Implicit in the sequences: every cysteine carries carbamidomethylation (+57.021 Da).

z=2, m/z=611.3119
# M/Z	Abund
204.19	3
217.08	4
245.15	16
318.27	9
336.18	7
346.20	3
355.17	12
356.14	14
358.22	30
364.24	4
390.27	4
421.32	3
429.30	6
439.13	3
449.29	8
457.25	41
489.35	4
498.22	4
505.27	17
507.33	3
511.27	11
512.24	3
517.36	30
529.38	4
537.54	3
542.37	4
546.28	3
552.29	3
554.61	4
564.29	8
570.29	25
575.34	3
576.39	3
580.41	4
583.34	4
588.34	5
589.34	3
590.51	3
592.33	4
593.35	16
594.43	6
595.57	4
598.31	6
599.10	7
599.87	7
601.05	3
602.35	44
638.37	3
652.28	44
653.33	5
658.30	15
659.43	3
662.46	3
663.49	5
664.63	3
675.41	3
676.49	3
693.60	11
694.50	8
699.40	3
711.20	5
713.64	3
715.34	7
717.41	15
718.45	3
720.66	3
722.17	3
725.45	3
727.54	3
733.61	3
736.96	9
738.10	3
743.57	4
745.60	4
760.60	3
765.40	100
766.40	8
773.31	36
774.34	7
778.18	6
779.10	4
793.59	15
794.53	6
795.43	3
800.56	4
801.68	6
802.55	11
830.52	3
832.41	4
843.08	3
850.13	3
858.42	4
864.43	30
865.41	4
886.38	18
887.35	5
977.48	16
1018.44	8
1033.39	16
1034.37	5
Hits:
* DELVLFDWGK (99%)
PTMs: none | Chemical formula: C58H84N12O17 | Calculated monoisotopic mass: 1220.6077 Da | Mass error: +1.2 ppm | Share of listed intensity explained: 48% | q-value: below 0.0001 | Measured neutral mass: 1220.609 Da | Residues the ladder does not order: D1-E2, G9-K10
Labelled peaks:
204.19,y2
217.08,a2
245.15,b2
358.22,b3
390.27,y3
429.30,a4
439.13,b4-H2O
457.25,b4
505.27,y4
552.29,b5-H2O
570.29,b5
602.35,p-H2O^2+
652.28,y5
653.33,y5 iso1
699.40,b6-H2O
717.41,b6
718.45,b6 iso1
765.40,y6
766.40,y6 iso1
832.41,b7
864.43,y7
865.41,y7 iso1
977.48,y8
1018.44,b8

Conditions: Sample origin: Magallana gigas. Experimental condition: material: gill mitochondria; extract: phosphoprotein-enriched mitochondrial proteins. Proteolytic enzyme: trypsin. Fragments were measured at unit resolution, so match them within 0.5 m/z.